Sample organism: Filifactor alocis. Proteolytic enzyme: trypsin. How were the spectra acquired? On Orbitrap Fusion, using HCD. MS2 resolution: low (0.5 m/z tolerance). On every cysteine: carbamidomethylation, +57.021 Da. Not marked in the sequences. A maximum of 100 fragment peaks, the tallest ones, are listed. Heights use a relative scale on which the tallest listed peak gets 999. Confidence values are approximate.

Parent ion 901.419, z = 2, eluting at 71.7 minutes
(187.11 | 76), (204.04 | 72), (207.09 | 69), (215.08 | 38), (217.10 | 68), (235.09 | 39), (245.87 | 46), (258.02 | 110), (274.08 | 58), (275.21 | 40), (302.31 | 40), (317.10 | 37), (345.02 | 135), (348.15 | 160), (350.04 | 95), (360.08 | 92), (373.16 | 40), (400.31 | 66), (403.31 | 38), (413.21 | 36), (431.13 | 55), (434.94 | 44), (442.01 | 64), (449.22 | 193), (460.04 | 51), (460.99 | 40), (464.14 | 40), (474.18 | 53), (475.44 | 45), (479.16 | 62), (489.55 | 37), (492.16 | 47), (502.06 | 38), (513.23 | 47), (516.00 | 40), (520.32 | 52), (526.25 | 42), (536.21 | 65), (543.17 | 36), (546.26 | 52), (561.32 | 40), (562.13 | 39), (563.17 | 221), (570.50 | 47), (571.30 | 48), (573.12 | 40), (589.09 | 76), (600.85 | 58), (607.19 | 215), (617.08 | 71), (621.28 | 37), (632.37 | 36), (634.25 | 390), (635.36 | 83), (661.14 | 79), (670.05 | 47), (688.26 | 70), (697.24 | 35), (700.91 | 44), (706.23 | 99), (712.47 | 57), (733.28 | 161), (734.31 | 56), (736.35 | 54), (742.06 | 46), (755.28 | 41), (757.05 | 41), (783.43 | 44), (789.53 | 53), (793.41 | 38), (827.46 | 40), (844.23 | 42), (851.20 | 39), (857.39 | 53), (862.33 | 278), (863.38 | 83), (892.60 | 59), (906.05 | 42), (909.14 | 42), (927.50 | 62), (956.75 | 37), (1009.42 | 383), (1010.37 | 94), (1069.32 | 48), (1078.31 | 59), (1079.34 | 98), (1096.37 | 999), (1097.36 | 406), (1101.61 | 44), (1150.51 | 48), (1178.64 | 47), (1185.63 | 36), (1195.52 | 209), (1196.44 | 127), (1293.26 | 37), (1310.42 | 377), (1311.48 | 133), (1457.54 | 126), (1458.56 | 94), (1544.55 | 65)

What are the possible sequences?
AGESFDVSFEVANTGSGK, 99%

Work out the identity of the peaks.
204.04 (y2) | 348.15 (y4) | 449.22 (y5) | 563.17 (y6) | 634.25 (y7) | 733.28 (y8) | 862.33 (y9) | 1009.42 (y10) | 1096.37 (y11) | 1195.52 (y12) | 1310.42 (y13) | 1457.54 (y14) | 1544.55 (y15) | 258.02 (b3) | 345.02 (b4) | 492.16 (b5) | 607.19 (b6) | 706.23 (b7) | 1069.32 (b10) | 187.11 (y2-NH3) | 274.08 (y3-NH3) | 431.13 (y5-H2O) | 546.26 (y6-NH3) | 1079.34 (y11-NH3) | 474.18 (b5-H2O) | 589.09 (b6-H2O) | 688.26 (b7-H2O) | 1150.51 (b11-H2O) | 317.10 (a4) | 464.14 (a5) | 635.36 (y7 M+1) | 734.31 (y8 M+1) | 863.38 (y9 M+1) | 1010.37 (y10 M+1) | 1097.36 (y11 M+1) | 1196.44 (y12 M+1) | 1311.48 (y13 M+1) | 1458.56 (y14 M+1)

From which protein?
S-layer domain protein (HMPREF0389_01452, D6GTL4), residues 312 to 329.

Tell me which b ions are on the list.
b3, b4, b5, b6, b7 and b10.

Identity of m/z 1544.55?
m/z 1544.55 is labelled y15, which refers to the last 15 residues (SFDVSFEVANTGSGK), charge 1+.

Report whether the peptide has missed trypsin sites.
It has none.